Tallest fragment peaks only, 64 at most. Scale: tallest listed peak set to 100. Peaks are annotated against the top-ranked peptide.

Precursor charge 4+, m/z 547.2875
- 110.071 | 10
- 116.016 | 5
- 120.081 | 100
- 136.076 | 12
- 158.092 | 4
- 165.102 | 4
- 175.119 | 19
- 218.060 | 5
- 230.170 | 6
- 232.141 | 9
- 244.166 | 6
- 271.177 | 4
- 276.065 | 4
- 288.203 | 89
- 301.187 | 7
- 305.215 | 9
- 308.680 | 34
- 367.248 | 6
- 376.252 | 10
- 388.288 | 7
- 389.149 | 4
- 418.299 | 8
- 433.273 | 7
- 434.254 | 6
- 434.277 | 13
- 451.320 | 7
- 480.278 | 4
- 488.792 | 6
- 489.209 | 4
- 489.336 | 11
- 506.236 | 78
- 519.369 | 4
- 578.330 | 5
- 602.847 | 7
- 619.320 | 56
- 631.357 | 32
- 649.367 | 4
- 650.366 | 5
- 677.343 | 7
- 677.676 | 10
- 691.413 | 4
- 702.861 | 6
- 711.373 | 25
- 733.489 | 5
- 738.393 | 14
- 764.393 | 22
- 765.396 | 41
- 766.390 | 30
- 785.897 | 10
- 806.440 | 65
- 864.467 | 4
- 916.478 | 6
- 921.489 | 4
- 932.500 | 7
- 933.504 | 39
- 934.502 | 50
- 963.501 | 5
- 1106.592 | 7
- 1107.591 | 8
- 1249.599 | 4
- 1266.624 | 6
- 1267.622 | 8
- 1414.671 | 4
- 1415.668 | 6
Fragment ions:
175.12	y1
232.14	y2
308.68	y5^2
785.90	b11^2
158.09	y1-NH3
480.28	b6-H2O^2
136.08	imm. Y
305.22	tag ion
Interpretation: [TMTpro]-VTC[Carbamidomethyl]RVGDLYSDLRDGR
Est. probability: 0.90
Other contenders: none in contention
Formula: C85[13C]7H153N27[15N]2O30S; Theoretical neutral mass: 2185.1234 Da; Mass error: -1.2 ppm; Share of listed intensity explained: 10%; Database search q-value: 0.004; From protein: Spectrin beta chain (Sptbn2, Q68FG2); Location: 74-89; Protein's organism: Mus musculus; Measured neutral mass: 2185.121 Da

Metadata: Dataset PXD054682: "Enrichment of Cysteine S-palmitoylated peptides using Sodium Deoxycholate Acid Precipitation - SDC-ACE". Species in the dataset: Acyrthosiphon pisum and Mus musculus. The study introduces SDC-ACE, an enrichment method for S-palmitoylated peptides based on their co-precipitation with sodium deoxycholate under acidic conditions. It is applied to mouse brain, to six mouse tissues compared by TMTpro labelling, and to brains of diabetic db/db mice versus wild type. Digestion: trypsin. The fragmentation method was HCD.